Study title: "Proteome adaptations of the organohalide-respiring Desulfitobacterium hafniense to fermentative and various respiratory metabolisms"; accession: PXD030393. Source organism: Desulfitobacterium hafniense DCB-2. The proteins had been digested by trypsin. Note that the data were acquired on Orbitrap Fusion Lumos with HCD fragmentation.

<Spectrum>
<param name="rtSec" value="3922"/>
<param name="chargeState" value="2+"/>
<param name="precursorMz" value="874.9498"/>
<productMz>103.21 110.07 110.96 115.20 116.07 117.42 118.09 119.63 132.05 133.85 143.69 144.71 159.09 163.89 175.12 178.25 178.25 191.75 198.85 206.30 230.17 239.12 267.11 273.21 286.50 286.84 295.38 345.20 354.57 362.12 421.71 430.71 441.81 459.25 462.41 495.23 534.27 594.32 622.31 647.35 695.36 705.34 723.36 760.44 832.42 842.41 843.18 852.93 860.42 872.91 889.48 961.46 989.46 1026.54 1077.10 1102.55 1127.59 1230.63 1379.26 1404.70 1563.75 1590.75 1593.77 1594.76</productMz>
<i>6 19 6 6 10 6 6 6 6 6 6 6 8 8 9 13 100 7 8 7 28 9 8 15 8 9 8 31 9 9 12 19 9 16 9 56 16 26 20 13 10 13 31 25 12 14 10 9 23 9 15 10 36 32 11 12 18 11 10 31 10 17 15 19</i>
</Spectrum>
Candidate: [TMT6plex]-DNYTHELISQSGR
Assignment confidence: 99%
Precursor mass error: +9.0 ppm; Intensity explained: 55%; Cleavages seen: 9 of 12; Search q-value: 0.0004; From protein: Flavin reductase domain protein FMN-binding (Dhaf_2394, B8FTI9); Protein positions: 112-124; Protein's organism: Desulfitobacterium hafniense; Measured neutral mass: 1747.885 Da
Assigned peaks: 110.07 -> Imm-H | 175.12 -> y1 | 230.17 -> whole tag | 239.12 -> int. TH | 267.11 -> int. HE | 345.20 -> b1 | 459.25 -> b2 | 495.23 -> b6(2+) | 534.27 -> y5 | 594.32 -> a3 | 622.31 -> b3 | 647.35 -> y6 | 695.36 -> a4 | 705.34 -> b4-H2O | 723.36 -> b4 | 760.44 -> y7 | 832.42 -> a5 | 842.41 -> b5-H2O | 860.42 -> b5 | 889.48 -> y8 | 961.46 -> a6 | 989.46 -> b6 | 1026.54 -> y9 | 1102.55 -> b7 | 1127.59 -> y10 | 1404.70 -> y12